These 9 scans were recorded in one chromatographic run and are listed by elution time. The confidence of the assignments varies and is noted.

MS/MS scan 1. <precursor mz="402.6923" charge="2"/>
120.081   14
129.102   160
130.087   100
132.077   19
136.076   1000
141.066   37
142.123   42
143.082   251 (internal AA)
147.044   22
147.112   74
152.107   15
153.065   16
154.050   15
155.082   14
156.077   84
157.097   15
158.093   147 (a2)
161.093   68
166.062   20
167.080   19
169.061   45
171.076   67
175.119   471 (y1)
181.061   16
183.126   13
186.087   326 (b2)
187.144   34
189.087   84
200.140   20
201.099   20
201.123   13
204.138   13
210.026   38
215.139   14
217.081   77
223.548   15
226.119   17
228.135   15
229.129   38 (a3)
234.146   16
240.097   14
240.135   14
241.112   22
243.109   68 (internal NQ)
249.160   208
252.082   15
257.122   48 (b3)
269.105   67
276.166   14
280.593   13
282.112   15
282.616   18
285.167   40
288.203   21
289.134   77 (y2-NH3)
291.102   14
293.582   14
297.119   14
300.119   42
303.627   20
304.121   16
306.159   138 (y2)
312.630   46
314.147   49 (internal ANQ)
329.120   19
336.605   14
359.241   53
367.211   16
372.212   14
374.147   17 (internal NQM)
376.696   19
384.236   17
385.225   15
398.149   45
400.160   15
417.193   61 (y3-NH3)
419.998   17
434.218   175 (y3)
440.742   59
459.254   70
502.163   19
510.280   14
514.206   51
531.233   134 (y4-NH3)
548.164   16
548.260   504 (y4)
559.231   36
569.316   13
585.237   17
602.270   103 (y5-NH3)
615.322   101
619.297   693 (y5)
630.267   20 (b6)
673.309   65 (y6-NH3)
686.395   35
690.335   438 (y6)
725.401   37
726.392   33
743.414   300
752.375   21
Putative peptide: (+43.01)-AAANQMR (0.90)
Formula: C30H53N13O11S; Theoretical neutral mass: 803.3708 Da

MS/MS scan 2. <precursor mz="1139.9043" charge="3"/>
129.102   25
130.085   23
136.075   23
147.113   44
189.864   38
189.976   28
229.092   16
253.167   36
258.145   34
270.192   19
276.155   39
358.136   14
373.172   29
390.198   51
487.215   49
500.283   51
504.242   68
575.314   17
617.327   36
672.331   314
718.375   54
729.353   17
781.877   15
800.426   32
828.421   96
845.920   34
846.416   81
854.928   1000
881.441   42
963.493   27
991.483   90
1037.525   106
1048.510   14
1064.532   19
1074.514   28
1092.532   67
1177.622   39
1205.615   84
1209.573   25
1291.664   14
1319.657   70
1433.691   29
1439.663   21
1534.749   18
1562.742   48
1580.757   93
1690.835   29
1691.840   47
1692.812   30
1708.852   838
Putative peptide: no reliable match

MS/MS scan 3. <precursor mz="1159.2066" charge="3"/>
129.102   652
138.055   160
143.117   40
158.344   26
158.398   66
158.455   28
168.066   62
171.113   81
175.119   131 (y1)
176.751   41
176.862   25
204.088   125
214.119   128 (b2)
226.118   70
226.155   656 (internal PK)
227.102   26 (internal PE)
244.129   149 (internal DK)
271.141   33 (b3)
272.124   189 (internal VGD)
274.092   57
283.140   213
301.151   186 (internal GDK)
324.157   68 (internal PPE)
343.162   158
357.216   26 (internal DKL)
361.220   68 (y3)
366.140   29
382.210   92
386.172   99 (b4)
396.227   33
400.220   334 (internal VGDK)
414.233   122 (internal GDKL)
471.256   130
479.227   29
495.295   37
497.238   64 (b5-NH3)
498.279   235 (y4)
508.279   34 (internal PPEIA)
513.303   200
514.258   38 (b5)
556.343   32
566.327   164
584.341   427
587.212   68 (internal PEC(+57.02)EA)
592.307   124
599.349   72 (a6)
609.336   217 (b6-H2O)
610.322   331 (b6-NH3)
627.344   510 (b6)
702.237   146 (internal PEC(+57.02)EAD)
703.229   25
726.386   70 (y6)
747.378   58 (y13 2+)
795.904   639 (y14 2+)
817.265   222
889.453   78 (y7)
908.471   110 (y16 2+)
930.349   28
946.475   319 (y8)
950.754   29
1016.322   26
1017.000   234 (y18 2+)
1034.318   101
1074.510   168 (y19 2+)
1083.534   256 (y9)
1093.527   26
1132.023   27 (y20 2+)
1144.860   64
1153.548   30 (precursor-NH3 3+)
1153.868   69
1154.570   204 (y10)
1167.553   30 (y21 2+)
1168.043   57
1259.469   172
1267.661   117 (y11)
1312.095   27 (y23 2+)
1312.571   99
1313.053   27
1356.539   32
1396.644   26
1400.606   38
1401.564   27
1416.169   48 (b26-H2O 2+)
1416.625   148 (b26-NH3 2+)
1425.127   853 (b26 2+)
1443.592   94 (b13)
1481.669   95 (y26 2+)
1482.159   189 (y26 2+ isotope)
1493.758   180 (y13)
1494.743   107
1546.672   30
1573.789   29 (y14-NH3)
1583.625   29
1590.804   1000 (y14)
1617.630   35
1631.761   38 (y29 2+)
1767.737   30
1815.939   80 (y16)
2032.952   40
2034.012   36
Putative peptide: (+43.01)-AVGDKLPEC(+57.02)EADDGC(+57.02)PKPPEIAHGYVEHSVR (0.85)
Formula: C147H227N43O51S2; Theoretical neutral mass: 3474.5933 Da

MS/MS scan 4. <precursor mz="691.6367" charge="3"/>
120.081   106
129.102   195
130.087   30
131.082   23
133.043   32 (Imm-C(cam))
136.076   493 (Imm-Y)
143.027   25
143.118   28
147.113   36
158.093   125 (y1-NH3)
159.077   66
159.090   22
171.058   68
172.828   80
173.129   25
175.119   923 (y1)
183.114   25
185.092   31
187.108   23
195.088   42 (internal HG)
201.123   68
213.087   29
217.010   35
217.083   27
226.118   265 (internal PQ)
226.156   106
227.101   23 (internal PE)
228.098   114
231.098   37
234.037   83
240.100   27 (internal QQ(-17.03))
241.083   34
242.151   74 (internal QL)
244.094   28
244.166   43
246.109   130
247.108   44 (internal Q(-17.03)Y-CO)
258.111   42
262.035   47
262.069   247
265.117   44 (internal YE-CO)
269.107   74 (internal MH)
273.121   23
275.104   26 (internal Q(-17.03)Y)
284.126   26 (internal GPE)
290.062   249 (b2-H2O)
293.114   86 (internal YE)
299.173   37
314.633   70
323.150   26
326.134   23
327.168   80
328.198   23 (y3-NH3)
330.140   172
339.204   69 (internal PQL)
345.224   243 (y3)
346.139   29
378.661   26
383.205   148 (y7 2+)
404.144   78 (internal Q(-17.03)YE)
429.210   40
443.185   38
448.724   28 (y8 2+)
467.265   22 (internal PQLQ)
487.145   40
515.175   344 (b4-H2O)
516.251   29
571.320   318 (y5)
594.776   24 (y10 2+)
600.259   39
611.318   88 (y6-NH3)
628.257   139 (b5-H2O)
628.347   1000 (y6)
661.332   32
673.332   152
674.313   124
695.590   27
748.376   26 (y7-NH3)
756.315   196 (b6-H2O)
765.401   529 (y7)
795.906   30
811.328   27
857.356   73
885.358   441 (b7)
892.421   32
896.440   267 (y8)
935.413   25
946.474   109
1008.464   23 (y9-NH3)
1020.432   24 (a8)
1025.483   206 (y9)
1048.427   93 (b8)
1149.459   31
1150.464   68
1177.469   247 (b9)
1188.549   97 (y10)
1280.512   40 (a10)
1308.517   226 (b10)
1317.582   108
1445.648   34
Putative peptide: M(+15.99)C(+57.02)PQLQQ(-17.03)YEMHGPEGLR (0.45); or M(+15.99)C(+57.02)PQLQ(-17.03)QYEMHGPEGLR (0.25)

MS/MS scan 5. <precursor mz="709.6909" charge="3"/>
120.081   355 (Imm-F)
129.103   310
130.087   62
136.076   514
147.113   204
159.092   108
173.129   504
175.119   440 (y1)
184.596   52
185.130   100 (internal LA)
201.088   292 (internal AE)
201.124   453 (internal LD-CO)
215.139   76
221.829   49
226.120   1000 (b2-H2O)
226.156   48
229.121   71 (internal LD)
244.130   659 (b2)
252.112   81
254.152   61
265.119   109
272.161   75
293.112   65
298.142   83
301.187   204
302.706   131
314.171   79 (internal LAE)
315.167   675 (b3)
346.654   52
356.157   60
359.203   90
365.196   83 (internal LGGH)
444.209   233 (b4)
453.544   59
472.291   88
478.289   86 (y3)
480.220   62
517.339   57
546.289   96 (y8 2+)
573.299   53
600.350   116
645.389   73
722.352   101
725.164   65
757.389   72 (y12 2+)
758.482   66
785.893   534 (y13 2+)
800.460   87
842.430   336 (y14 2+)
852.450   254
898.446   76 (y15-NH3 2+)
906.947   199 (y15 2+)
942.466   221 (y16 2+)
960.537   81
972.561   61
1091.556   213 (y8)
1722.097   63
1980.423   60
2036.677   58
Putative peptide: (+43.01)-SLAELGGHLDQQVEEFRR (0.40)

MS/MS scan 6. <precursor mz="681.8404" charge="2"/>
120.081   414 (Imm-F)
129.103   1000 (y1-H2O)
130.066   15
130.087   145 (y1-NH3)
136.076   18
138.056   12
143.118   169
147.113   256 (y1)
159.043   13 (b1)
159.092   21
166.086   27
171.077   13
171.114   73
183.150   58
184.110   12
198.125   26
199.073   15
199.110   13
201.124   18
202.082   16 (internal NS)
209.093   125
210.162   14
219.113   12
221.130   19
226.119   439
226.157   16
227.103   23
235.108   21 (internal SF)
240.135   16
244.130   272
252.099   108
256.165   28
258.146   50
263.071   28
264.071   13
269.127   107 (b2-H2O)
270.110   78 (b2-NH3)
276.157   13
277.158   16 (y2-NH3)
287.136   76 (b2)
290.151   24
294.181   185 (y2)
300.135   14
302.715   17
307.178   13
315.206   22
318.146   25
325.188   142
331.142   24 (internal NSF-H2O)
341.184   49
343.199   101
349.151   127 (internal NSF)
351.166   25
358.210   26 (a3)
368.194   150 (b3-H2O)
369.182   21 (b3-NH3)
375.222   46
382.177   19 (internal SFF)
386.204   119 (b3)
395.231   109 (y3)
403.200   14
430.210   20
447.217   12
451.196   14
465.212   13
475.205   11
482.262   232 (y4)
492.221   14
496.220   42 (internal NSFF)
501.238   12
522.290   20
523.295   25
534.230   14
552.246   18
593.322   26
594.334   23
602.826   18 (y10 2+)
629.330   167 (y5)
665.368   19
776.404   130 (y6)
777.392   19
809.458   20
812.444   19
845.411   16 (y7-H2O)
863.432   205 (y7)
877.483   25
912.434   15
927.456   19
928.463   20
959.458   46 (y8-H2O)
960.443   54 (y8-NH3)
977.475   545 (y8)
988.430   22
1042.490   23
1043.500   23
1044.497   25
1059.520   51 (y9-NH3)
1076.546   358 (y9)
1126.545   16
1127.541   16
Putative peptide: (+43.01)-DKVNSFFSTFK (0.85)
Formula: C63H91N15O19; Theoretical neutral mass: 1361.6616 Da

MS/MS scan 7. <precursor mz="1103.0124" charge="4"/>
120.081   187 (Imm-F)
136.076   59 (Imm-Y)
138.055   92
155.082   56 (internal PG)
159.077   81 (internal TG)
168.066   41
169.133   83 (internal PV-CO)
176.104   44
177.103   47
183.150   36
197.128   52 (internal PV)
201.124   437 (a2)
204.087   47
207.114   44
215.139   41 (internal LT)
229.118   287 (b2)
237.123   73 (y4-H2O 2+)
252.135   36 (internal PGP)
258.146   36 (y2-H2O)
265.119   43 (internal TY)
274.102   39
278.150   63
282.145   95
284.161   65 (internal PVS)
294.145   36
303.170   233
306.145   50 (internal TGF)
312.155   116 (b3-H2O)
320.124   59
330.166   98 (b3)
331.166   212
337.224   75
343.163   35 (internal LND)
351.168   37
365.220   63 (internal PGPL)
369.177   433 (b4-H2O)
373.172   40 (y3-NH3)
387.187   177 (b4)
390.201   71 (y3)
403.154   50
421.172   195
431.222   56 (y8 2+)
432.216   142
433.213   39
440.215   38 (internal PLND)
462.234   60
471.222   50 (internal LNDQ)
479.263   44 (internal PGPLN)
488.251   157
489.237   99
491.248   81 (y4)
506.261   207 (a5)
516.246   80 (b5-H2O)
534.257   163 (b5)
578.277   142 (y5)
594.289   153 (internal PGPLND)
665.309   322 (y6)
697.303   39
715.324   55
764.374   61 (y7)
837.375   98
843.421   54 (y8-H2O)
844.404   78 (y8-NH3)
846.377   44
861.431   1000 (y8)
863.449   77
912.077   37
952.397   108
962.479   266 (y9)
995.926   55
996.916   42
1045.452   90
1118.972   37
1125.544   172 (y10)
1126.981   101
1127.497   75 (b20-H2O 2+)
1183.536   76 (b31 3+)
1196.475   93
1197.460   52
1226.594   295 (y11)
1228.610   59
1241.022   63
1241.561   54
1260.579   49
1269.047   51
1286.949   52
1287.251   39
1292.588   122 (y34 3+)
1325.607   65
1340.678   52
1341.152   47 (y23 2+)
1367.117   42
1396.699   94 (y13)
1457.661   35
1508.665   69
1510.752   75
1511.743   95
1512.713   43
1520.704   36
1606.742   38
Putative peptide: DLTGFPGPLNDQDNEDC(+57.02)INRHNVYIN(+0.98)GITYTPVSSTNEK (0.45); or DLTGFPGPLNDQDNEDC(+57.02)INRHN(+0.98)VYINGITYTPVSSTNEK (0.15); or DLTGFPGPLNDQDNEDC(+57.02)IN(+0.98)RHNVYINGITYTPVSSTNEK (0.10); or DLTGFPGPLNDQDNEDC(+57.02)INR(+0.98)HNVYINGITYTPVSSTNEK (0.10)

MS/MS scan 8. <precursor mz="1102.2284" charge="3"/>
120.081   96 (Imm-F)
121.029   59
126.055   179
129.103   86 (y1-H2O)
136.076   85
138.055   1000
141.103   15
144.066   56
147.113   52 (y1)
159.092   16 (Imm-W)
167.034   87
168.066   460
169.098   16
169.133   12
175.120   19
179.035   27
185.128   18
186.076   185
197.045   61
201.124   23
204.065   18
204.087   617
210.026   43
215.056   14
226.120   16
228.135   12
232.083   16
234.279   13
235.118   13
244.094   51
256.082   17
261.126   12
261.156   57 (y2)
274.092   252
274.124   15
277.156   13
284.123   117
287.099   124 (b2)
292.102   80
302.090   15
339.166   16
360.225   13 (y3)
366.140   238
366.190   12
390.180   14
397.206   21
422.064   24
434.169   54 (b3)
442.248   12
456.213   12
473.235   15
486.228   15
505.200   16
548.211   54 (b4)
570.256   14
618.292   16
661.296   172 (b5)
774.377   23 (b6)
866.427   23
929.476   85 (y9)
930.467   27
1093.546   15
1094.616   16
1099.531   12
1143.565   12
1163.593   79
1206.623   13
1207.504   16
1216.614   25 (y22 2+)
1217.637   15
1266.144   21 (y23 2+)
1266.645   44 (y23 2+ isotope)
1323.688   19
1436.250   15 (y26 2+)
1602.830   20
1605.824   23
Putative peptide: (+43.01)-DQFNLIVFSTEATQWRPSLVPASAENVNK (0.35)

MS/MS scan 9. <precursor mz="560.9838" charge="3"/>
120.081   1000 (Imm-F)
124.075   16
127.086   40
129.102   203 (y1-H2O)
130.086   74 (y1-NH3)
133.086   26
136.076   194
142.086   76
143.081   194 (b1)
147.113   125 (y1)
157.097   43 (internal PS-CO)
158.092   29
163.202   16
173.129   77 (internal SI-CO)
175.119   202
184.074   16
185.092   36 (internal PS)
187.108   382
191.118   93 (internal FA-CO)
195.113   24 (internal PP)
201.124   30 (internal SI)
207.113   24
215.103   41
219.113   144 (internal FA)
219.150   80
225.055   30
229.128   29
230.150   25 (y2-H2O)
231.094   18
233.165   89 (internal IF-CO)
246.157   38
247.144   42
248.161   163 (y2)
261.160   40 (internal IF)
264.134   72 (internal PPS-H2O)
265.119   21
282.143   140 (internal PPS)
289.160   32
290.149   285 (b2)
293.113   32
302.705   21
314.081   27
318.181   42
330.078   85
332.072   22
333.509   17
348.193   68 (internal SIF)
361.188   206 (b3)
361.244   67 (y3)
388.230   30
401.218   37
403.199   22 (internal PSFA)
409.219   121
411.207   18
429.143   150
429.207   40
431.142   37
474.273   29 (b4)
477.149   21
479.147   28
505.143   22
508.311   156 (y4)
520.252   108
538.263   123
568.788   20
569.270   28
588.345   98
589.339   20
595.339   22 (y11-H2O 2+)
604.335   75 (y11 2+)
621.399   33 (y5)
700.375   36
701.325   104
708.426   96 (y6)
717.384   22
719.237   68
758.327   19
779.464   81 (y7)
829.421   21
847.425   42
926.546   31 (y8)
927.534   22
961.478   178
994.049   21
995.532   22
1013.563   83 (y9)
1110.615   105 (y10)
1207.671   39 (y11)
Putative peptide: (+43.01)-VFAIPPSFASIFLTK (0.85)
Formula: C83H125N17O20; Theoretical neutral mass: 1679.9287 Da

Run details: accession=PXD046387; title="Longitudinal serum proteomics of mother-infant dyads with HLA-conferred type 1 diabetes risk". Taxonomy: Homo sapiens. The protease used was trypsin. The instrument was Q Exactive HF, and the fragmentation method was HCD.